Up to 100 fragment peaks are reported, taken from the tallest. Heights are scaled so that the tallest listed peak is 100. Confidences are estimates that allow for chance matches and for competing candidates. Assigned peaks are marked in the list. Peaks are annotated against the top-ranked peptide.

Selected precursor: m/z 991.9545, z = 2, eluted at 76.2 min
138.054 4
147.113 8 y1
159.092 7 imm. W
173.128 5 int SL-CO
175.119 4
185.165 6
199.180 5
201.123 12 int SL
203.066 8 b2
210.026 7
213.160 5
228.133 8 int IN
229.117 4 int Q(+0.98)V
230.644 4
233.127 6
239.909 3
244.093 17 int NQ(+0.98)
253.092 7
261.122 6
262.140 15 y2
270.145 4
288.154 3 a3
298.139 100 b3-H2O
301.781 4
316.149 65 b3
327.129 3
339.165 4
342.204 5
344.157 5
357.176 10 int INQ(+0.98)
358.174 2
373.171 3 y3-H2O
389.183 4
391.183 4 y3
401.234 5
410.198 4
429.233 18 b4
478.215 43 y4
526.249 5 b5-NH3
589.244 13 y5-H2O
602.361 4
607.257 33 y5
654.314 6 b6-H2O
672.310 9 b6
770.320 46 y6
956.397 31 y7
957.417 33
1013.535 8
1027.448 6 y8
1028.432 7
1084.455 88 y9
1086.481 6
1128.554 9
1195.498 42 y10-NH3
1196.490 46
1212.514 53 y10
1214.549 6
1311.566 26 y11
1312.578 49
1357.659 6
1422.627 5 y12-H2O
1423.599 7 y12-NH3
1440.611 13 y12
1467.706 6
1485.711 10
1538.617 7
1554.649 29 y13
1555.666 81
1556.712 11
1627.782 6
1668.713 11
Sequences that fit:
- DSLINQ(+0.98)VQGAWYESEDK: 0.95
Chemical formula: C86H127N21O33
Matched intensity: 65%
Cleavages seen: 15 of 16
Protein match: MSC1 protein (SMACR_07332, A0A8S8ZCX6)
Organism: Sordaria macrospora
Precursor neutral mass: 1981.894 Da

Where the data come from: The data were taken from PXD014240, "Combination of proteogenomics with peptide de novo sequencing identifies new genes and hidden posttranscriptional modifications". The sample comes from Sordaria macrospora. Sample details: strain: R19027 (wild type); genotype: wild type; genome: PRJNA391581; material: mycelium; time: 7 days; medium: BMM liquid medium; method: trypsin digestion, pH 8. The digestion used trypsin.